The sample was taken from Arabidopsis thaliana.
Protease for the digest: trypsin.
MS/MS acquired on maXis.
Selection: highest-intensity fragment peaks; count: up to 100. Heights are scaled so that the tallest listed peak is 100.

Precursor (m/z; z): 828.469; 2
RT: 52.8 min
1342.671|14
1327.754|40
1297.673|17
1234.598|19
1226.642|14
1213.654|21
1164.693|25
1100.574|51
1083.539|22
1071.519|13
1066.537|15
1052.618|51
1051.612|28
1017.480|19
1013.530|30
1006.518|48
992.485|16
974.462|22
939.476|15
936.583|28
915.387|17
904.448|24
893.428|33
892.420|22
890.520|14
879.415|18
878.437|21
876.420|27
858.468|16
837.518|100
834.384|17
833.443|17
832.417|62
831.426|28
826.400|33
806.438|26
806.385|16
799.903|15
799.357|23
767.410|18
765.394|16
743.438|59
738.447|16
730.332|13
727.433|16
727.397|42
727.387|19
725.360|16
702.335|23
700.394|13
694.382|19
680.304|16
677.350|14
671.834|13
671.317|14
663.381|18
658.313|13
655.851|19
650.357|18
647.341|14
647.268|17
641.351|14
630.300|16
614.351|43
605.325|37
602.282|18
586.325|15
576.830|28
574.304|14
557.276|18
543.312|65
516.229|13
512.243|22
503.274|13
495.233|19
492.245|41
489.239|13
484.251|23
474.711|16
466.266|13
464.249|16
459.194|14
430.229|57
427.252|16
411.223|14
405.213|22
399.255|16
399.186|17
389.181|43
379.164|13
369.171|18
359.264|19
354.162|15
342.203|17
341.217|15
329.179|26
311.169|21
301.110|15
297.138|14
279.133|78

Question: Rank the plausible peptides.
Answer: {"LSQYLDVVELHLVK": "near certain, 99%"}

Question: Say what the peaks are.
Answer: 311.169 is b3-18; 329.179 is b3; 359.264 is y3; 464.249 is a4; 492.245 is b4; 605.325 is b5; 702.335 is b6-18; 738.447 is y6; 837.518 is y7; 936.583 is y8; 1051.612 is y9; 1164.693 is y10; 1297.673 is b11; 1327.754 is y11